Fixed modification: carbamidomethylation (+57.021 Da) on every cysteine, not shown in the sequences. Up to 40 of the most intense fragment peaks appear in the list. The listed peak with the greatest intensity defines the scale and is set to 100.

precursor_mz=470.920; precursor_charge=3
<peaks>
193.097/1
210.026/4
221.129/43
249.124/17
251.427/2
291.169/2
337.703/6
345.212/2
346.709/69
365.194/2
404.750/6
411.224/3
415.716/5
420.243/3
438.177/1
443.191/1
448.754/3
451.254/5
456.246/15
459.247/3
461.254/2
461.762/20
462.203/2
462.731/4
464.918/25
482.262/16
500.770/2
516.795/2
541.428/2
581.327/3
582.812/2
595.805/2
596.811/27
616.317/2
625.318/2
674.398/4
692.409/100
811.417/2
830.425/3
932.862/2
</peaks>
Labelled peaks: 411.224 (y3 +YTK) | 482.262 (y4 +A) | 581.327 (y5 +V) | 291.169 (y5 2+) | 811.417 (y7 +ET) | 365.194 (b6 2+) | 830.425 (b7 +T) | 415.716 (b7 2+) | 500.770 (b9 2+ +VA) | 456.246 (b8-H2O 2+) | 464.918 (prec-H2O 3+)
Best hit: KTQLEETVAYTK (90%)
Modifications: none | Molecular formula: C62H103N15O22 | Calculated mass: 1409.7402 Da | Matched intensity: 18% | Cleavages seen: 5 of 11 | Observed mass: 1409.738 Da

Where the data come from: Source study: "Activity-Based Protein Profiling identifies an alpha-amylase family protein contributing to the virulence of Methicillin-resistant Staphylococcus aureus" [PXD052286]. Sample source (organism): Staphylococcus aureus. Sample details: strain: USA300 JE2; material: cells; medium: tryptic soy agar with 100 mM MgCl2; time: 24 h growth; extract: streptavidin enrichment of probe-labelled proteins. Peptides were generated by digestion with trypsin. The fragmentation method was CID, and the measurements were made on LTQ Orbitrap.